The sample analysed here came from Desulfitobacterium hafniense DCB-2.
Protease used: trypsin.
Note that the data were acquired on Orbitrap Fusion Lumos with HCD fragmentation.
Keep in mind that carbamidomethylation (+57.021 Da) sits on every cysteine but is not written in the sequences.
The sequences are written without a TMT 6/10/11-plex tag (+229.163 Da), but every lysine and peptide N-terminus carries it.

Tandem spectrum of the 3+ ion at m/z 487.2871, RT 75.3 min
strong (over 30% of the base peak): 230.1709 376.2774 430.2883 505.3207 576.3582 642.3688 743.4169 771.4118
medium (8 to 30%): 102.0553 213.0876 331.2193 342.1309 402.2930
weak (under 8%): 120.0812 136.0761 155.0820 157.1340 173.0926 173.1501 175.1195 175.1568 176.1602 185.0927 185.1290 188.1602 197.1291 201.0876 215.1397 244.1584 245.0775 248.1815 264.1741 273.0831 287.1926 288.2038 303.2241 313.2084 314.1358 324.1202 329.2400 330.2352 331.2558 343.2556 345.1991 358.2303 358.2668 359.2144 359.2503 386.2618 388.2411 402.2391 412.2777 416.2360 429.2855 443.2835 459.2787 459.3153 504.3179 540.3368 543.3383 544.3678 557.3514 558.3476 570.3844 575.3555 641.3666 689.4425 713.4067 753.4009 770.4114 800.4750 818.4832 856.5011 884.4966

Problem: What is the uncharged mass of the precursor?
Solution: The expression (m/z − 1.00728) × 3 evaluates to 1458.839 Da.

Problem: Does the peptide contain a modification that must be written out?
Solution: Nope.

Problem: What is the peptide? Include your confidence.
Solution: {"TVPDEIAEK": "near certain, 99%"}

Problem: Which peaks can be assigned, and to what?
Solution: 771.4118: b5, 576.3582: y3, 642.3688: b4, 430.2883: b2, 505.3207: y2, 376.2774: y1, 230.1709: tag ion, 743.4169: a5, 331.2193: b1, 402.2930: a2, 102.0553: immonium E, 213.0876: internal PD, 342.1309: internal PDE, 173.0926: internal AE-CO, 689.4425: y4, 412.2777: b2-H2O, 558.3476: y3-H2O, 244.1584: y2-H2O²⁺, 303.2241: a1, 884.4966: b6, 201.0876: internal AE, 157.1340: internal IA-CO, 753.4009: b5-H2O, 856.5011: a6, 197.1291: internal VP, 358.2668: y1-H2O, 324.1202: internal PDE-H2O, 245.0775: internal DE, 359.2503: y1-NH3, 185.1290: internal IA, 185.0927: internal PD-CO, 818.4832: y5, 800.4750: y5-H2O

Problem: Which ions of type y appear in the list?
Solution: y1, y2, y3, y4 and y5.